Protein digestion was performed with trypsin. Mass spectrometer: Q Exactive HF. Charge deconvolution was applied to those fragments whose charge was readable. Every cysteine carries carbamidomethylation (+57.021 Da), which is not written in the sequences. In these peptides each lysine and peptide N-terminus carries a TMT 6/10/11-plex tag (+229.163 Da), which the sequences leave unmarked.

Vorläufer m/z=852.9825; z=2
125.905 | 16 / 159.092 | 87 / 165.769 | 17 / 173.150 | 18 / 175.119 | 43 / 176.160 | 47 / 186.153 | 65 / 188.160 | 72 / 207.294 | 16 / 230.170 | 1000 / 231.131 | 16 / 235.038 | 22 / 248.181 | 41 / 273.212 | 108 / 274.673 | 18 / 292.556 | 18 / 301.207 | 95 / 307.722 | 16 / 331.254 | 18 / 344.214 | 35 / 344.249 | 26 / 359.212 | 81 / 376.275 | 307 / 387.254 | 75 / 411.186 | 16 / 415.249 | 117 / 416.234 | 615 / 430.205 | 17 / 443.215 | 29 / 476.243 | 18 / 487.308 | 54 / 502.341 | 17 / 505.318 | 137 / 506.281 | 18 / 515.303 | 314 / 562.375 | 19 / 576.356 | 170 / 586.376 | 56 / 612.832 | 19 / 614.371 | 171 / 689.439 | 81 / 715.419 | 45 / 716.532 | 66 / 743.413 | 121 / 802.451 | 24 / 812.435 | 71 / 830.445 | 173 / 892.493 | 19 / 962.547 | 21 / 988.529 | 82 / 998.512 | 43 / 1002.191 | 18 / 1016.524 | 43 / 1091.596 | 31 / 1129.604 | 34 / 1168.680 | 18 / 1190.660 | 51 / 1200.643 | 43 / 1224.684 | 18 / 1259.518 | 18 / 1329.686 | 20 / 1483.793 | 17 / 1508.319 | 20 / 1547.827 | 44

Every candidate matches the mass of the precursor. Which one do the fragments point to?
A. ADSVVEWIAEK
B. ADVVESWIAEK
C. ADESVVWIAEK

Candidate B. In terms of matched b and y ions, the counts are 11 for A, 17 for B and 11 for C.

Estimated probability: 0.99
Peak labels: 159.092 = Imm-W | 230.170 = whole tag | 273.212 = a1 | 301.207 = b1 | 376.275 = y1 | 416.234 = b2 | 443.215 = int(DVVE) | 487.308 = a3 | 505.318 = y2 | 515.303 = b3 | 576.356 = y3 | 586.376 = a4 | 614.371 = b4 | 689.439 = y4 | 715.419 = a5 | 743.413 = b5 | 802.451 = a6 | 812.435 = b6-H2O | 830.445 = b6 | 962.547 = y6 | 988.529 = a7 | 998.512 = b7-H2O | 1016.524 = b7 | 1091.596 = y7 | 1129.604 = b8 | 1190.660 = y8 | 1200.643 = b9 | 1329.686 = b10